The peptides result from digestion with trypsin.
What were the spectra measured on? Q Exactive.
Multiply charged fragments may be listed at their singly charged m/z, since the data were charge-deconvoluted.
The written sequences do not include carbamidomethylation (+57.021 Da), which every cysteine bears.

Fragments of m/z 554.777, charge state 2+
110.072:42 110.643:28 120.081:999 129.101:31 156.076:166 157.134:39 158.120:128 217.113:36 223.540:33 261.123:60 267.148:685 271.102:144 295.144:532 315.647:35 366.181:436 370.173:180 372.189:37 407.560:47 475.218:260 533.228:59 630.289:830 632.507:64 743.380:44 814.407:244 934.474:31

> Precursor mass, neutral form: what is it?
Using (m/z − 1.00728) × 2, the mass is 1107.539 Da.

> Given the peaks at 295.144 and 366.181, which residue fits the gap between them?
A difference of 71.037 is observed; it matches alanine (A), residue mass 71.037.

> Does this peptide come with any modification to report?
None to report.

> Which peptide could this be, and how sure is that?
FFALPYVDH
Posterior probability: 0.99

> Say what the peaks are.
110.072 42 Imm-H
110.643 28 ?
120.081 999 Imm-F
129.101 31 ?
156.076 166 y1
157.134 39 ?
158.120 128 ?
217.113 36 ?
223.540 33 ?
261.123 60 internal-PY
267.148 685 a2
271.102 144 y2
295.144 532 b2
315.647 35 y5++
366.181 436 b3
370.173 180 y3
372.189 37 y6++
407.560 47 ?
475.218 260 internal-PYVD
533.228 59 y4
630.289 830 y5
632.507 64 ?
743.380 44 y6
814.407 244 y7
934.474 31 ?

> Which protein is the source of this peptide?
Large ribosomal subunit protein uL29m (MRPL47, Q9HD33), residues 199 to 207.